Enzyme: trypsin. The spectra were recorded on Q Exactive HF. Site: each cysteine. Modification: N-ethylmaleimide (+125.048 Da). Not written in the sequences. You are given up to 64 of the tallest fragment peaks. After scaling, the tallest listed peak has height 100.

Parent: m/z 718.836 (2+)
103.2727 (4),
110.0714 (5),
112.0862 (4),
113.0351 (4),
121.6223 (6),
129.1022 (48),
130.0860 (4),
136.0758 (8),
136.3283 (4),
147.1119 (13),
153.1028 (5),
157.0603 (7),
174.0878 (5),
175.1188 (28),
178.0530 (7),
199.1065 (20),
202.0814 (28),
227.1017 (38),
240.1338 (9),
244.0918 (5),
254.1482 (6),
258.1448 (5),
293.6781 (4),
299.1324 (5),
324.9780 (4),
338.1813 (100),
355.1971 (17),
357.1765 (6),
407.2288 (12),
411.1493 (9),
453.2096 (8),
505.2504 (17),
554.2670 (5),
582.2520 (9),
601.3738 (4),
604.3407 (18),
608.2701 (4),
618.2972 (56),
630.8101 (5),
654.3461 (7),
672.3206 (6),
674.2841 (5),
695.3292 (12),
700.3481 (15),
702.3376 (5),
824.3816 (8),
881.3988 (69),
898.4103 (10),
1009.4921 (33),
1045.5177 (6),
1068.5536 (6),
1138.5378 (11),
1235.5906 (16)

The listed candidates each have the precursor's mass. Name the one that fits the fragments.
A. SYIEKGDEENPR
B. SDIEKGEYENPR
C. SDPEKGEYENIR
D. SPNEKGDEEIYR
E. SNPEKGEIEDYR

E
Looking at matched b and y ions, we get 1 for A, 1 for B, 1 for C, 8 for D and 14 for E.

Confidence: confident
Fragment assignments: y1 (175.1188), y2 (338.1813), y3 (453.2096), y4 (582.2520), y5 (695.3292), y6 (824.3816), y7 (881.3988), y8 (1009.4921), y8++ (505.2504), y9 (1138.5378), y10 (1235.5906), y10++ (618.2972), b2 (202.0814), b3 (299.1324), b4-NH3 (411.1493), a2 (174.0878), int. PE-CO (199.1065), int. PE (227.1017), int. EK-H2O (240.1338), int. EK (258.1448), int. PEK (355.1971), int. PEKGEI (654.3461), Imm-R-NH3 (112.0862), Imm-Y (136.0758)